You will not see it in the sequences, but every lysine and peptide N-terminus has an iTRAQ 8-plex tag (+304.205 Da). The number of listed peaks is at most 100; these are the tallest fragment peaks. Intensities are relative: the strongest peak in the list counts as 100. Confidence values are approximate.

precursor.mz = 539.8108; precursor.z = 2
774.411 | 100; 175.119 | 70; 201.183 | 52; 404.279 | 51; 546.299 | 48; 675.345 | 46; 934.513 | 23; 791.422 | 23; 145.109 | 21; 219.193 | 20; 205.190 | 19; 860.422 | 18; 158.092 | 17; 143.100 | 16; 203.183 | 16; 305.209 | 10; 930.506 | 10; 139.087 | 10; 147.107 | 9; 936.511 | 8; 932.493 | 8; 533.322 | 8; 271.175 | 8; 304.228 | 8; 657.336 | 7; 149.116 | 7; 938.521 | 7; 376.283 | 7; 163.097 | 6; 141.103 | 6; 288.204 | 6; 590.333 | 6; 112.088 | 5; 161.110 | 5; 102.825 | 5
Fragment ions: 175.12 [y1]; 288.20 [y2]; 546.30 [y5]; 675.35 [y6]; 404.28 [b1]; 533.32 [b2]; 791.42 [b5]; 158.09 [y1-NH3]; 271.18 [y2-NH3]; 657.34 [y6-H2O]; 376.28 [a1]; 112.09 [R-NH3 immonium]
Suggested sequence: VEGSNLR [high, 95%]
Chemical formula: C38[13C]7H79N14[15N]O15; Calculated mass: 1077.6085 Da; Explained intensity: 43%; Cleavages seen: 4 of 6; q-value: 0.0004; Organism: Acanthochromis polyacanthus; Neutral mass: 1077.607 Da; Stretches of unproven order: G3-N5

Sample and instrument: Source organism: Acanthochromis polyacanthus. Experimental condition: material: whole brain; time: juvenile, 5 weeks old; extract: protein, tryptic peptides, SCX fractionated; mixed channels: control and elevated CO2 (short-term, long-term, inter-generational) for sensitive and tolerant parental phenotypes. Protease: trypsin. Note that the instrument was Q Exactive HF.